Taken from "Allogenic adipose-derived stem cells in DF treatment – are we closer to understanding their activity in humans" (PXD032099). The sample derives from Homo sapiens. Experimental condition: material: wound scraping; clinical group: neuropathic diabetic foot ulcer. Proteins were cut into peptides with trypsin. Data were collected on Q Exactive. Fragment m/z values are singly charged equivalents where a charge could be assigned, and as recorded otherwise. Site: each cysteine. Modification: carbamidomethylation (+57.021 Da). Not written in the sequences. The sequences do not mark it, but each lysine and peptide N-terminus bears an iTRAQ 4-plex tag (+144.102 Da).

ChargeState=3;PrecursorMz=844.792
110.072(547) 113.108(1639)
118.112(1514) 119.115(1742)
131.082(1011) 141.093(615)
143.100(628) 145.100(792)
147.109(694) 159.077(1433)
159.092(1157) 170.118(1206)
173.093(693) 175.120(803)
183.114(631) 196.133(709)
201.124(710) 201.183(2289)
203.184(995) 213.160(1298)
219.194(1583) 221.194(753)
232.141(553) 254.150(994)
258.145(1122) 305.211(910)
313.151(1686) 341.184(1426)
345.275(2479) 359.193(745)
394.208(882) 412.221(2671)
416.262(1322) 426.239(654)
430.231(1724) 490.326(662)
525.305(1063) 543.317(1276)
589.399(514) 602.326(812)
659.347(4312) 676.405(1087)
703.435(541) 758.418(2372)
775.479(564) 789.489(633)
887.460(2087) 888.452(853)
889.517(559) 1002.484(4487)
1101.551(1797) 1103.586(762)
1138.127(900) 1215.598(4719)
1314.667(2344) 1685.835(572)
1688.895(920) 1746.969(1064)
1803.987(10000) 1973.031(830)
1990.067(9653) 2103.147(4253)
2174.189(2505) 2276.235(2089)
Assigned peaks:
- y21+, 1990.067
- y22+, 2103.147
- b3-H2O+, 412.221
- b3+, 430.231
- b4+, 543.317
- b4-H2O+, 525.305
- y21-NH3+, 1973.031
- y1+, 175.120
Proposed sequence: MGPLQGDGGPALGGADVAPRLSPVR - 0.60